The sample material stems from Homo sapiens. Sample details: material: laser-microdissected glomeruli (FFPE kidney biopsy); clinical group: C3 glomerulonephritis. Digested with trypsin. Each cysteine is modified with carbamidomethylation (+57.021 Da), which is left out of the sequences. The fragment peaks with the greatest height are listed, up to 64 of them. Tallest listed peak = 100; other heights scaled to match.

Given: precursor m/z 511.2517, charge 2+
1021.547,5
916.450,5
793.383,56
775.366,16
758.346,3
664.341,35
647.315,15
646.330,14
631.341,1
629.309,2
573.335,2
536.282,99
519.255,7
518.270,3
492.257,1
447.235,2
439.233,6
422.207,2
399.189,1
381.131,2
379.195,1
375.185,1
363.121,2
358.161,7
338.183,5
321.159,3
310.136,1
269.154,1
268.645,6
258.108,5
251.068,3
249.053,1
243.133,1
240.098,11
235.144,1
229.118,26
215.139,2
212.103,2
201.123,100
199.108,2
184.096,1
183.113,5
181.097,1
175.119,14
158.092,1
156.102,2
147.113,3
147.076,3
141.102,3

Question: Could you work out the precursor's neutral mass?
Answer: 1020.489 Da, from (m/z − 1.00728) × 2.

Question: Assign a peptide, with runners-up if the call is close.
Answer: DLEQPTYR, probability 0.99

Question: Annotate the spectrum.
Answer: y1+ (175.119); y2+ (338.183); y3+ (439.233); y4+ (536.282); y4++ (268.645); y5+ (664.341); y6+ (793.383); b2+ (229.118); b3+ (358.161); y1-NH3+ (158.092); y2-NH3+ (321.159); y3-NH3+ (422.207); y4-H2O+ (518.270); y4-NH3+ (519.255); y5-H2O+ (646.330); y5-NH3+ (647.315); y6-H2O+ (775.366); a2+ (201.123); int PT-H2O (181.097); int PT (199.108); int LE-CO (215.139); int EQ-H2O (240.098); int LE (243.133); int EQ (258.108)

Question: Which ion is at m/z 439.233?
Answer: m/z: 439.233 | Ion: y3+ | Description: the last 3 residues (TYR), charge 1+

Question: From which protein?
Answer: Tight junction protein 1 (TJP1, Q07157), residues 1053 to 1060.